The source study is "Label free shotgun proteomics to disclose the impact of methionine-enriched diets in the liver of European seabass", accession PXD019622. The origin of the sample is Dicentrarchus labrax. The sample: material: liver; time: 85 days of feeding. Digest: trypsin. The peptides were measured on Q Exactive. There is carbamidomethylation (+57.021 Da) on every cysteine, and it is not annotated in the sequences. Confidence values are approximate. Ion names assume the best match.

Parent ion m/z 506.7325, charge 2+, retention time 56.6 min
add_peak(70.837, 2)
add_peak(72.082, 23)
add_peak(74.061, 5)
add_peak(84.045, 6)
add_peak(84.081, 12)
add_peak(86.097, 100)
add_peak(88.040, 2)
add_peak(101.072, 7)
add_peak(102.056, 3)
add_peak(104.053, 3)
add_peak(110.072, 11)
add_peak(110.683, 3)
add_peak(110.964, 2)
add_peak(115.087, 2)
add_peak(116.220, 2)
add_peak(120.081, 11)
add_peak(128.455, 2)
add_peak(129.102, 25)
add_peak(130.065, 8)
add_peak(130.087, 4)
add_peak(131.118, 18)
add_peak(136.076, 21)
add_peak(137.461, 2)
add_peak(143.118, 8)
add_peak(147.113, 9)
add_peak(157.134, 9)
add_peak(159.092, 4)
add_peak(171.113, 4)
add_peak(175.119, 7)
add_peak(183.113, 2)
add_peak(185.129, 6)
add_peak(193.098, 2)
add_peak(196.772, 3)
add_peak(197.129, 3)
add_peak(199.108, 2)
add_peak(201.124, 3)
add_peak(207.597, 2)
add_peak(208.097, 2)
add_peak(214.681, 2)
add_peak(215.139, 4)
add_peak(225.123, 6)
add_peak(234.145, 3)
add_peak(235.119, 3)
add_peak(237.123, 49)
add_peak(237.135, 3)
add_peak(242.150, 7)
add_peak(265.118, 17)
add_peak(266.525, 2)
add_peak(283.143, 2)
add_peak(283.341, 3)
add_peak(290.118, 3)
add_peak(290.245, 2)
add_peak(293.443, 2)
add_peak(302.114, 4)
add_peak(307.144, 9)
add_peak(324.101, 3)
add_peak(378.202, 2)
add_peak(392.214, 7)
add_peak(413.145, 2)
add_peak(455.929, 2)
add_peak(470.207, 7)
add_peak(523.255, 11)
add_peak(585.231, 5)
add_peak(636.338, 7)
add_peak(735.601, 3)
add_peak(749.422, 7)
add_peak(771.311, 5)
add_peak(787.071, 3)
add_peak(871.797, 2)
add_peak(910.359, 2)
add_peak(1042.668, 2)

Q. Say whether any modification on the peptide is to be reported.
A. No.

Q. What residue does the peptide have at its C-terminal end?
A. Lysine, symbol K.

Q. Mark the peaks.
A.
- imm. L/I, 86.097
- y1-H2O+, 129.102
- imm. Y, 136.076
- imm. K-NH3, 84.081
- y1+, 147.113
- y2+, 307.144
- b2+, 242.150
- y3+, 470.207
- imm. Q, 101.072
- imm. Q-NH3, 84.045
- b2-NH3+, 225.123
- y5+, 771.311
- y4+, 585.231
- imm. W, 159.092
- y1-NH3+, 130.087
- y2-NH3+, 290.118
- imm. D, 88.040

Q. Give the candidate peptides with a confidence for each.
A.
1. LQWDYCK: 99%

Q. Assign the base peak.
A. At m/z 86.097 the ion is imm. L/I, which denotes the immonium ion of leucine or isoleucine.

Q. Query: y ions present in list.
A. y1, y2, y3, y4 and y5.